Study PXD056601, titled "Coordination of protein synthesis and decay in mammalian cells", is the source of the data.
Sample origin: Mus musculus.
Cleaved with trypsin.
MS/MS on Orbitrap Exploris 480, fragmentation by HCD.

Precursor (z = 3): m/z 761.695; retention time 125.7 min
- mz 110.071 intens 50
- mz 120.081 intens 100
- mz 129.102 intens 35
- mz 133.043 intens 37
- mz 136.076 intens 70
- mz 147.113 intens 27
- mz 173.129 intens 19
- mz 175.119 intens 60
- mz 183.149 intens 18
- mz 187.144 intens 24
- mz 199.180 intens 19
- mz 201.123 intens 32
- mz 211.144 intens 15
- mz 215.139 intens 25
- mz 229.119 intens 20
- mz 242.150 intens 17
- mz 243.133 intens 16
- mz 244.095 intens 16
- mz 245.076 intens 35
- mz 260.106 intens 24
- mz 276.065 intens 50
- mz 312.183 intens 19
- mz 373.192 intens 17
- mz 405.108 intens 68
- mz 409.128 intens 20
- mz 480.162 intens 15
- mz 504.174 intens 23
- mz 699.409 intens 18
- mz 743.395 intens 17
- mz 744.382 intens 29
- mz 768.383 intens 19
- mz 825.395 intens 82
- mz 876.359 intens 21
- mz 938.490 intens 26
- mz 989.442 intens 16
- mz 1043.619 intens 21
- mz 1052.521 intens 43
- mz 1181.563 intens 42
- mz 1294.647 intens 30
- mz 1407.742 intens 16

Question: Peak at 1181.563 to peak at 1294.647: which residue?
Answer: The gap equals 113.084 and corresponds to leucine or isoleucine (L/I), which has a residue mass of 113.084.

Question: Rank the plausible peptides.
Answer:
1. C[Carbamidomethyl]DEVMQLLLENLGNENVHR (99%)

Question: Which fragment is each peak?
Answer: y1 (175.119), y7 (825.395), y9 (1052.521), y10 (1181.563), y11 (1294.647), y12 (1407.742), b2 (276.065), b3 (405.108), b4 (504.174), b7 (876.359), b8 (989.442), a1 (133.043), internal-EV-CO (201.123), internal-LE-CO (215.139), internal-EV (229.119), internal-QL (242.150), internal-LE (243.133), internal-DE (245.076), internal-MQ (260.106), internal-MQL (373.192), immonium H (110.071)